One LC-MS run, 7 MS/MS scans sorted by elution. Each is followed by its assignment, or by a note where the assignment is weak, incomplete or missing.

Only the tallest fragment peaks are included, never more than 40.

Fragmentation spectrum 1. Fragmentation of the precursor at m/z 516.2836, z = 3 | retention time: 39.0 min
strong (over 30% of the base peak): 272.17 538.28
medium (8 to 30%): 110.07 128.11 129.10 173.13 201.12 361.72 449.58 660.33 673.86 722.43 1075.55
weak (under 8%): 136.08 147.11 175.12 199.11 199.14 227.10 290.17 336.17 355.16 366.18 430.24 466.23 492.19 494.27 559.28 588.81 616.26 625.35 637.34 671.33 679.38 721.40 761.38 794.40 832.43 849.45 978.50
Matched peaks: 175.12 is y1+ +R, 272.17 is y2+ +P, 637.34 is y5+ +HID, 673.86 is y12++, 449.58 is y12+++, 201.12 is b2+ +VT, 173.13 is a2+, 199.11 is int TP, 227.10 is int PE, 355.16 is int PEQ, 366.18 is int HID, 494.27 is int KHID, 110.07 is immonium H
Peptide call: VTPEQGAVKHIDPR (confidence 0.90)
Calculated mass: 1545.8263 Da
Probable second peptide in the scan: VGRNPM(ox)ITTEAPSR (3+, m/z 515.60): 430.24 is y4+, 559.28 is y5+, 660.33 is y6+, 671.33 is b6+, 761.38 is y7+

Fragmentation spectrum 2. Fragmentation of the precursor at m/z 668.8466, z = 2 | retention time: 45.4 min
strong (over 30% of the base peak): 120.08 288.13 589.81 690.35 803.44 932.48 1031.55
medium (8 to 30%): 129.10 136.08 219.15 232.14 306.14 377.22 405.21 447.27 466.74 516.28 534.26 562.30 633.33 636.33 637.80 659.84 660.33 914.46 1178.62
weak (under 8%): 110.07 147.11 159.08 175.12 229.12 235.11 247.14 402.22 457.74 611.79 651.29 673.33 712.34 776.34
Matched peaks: 175.12 is y1+ +R, 232.14 is y2+ +G, 447.27 is y4+ +SK, 562.30 is y5+ +D, 690.35 is y6+ +Q, 803.44 is y7+ +L, 402.22 is y7++, 932.48 is y8+ +E, 466.74 is y8++, 1031.55 is y9+ +V, 516.28 is y9++, 1178.62 is y10+ +F, 589.81 is y10++, 633.33 is y11++ +S, 159.08 is b2+ +AS, 306.14 is b3+ +F, 405.21 is b4+ +V, 534.26 is b5+ +E, 673.33 is y6-NH3+, 914.46 is y8-H2O+, 457.74 is y8-H2O++, 288.13 is b3-H2O+, 377.22 is a4+, 659.84 is precursor-H2O++, 660.33 is precursor-NH3++, 219.15 is int FV-CO, 229.12 is int VE, 235.11 is int SF, 247.14 is int FV, 120.08 is immonium F
Peptide call: ASFVELQDSKGR (confidence 0.99)
Calculated mass: 1335.6783 Da

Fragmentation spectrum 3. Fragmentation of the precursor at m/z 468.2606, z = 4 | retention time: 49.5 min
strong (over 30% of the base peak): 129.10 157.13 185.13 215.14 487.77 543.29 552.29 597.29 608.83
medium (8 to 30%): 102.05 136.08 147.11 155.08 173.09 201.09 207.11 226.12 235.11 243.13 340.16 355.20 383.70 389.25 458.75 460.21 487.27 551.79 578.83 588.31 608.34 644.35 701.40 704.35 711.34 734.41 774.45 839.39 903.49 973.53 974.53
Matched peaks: 704.35 is y5+, 458.75 is y7++ +VI, 102.05 is immonium E, 136.08 is immonium Y
Peptide call: LKTPENGTIVITHYQR (confidence 0.60)

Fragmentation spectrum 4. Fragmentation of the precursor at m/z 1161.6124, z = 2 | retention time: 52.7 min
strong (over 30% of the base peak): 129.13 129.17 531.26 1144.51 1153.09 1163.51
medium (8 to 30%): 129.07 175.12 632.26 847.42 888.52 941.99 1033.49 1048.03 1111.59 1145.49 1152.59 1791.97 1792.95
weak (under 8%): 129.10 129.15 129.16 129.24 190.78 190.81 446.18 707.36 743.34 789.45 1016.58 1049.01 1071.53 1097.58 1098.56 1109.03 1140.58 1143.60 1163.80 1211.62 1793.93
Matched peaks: 175.12 is y1+ +R, 531.26 is y5+, 743.34 is y7+ +PD, 1111.59 is y10+ +VIR, 941.99 is y19++, 1048.03 is y21++ +PD, 1211.62 is b13+, 1153.09 is precursor-NH3++
Peptide call: VKPDVVAVGSGSDVIRPDGNQGR (confidence 0.90)
Calculated mass: 2321.2088 Da

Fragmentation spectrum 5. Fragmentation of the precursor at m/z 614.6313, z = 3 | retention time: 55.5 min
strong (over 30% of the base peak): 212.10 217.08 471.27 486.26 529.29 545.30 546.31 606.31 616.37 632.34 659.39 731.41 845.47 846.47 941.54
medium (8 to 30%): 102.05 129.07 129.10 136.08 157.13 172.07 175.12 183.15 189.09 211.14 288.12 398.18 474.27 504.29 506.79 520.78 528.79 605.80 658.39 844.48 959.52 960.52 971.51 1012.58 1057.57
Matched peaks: 129.10 is y1-H2O+, 157.13 is a2+
Peptide call: ALDSFSGKDQM(ox)IAPAM(ox)K (confidence 0.60)
Probable second peptide in the scan: SEAPIVGTGIER (2+, m/z 614.83): 175.12 is y1+, 217.08 is b2+, 288.12 is b3+, 474.27 is y4+, 632.34 is y6+, 731.41 is y7+, 941.54 is y9+, 1012.58 is y10+

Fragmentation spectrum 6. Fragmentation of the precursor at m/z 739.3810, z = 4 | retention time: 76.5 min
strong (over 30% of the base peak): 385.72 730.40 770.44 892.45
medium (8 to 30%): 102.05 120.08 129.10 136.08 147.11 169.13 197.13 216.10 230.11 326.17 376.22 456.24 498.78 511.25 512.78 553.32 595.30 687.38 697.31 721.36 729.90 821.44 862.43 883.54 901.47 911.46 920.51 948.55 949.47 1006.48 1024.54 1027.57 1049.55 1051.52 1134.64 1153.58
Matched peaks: 147.11 is y1+ +K, 770.44 is y7+, 385.72 is y7++, 1027.57 is y10+ +GSL, 901.47 is y17++, 216.10 is b2+ +TN, 911.46 is b9+, 456.24 is b9++, 1024.54 is b10+ +L, 512.78 is b10++, 1153.58 is b11+ +E, 129.10 is y1-H2O+, 169.13 is int PV-CO, 197.13 is int PV, 230.11 is int TQ, 326.17 is int EPV, 511.25 is int PANVE, 102.05 is immonium E, 136.08 is immonium Y
Peptide call: TNLKPEGGNLEPVEGYTQGSLPANVEIK (confidence 0.90)
Calculated mass: 2953.5033 Da

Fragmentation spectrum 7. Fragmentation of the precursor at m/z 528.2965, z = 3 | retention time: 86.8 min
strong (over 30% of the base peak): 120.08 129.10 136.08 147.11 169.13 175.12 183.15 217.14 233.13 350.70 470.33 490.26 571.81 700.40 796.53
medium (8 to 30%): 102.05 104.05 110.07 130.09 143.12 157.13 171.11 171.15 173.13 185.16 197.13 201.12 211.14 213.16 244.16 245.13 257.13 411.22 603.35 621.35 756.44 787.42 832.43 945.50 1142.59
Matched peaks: 175.12 is y1+ +R, 490.26 is y4+ +SID, 603.35 is y5+ +I, 700.40 is y6+ +P, 350.70 is y6++, 945.50 is y9+ +GTS
Peptide call: QSVPILGTSPISIDR (confidence 0.45); else QSVPILGTSPLSIDR (confidence 0.45)
These differ only by I and L, which have the same mass.

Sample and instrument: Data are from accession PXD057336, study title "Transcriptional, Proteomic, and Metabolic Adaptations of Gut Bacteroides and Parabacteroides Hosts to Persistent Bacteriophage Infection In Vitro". Cleavage enzyme: trypsin. Spectra were recorded on Orbitrap Exploris 480 using HCD fragmentation.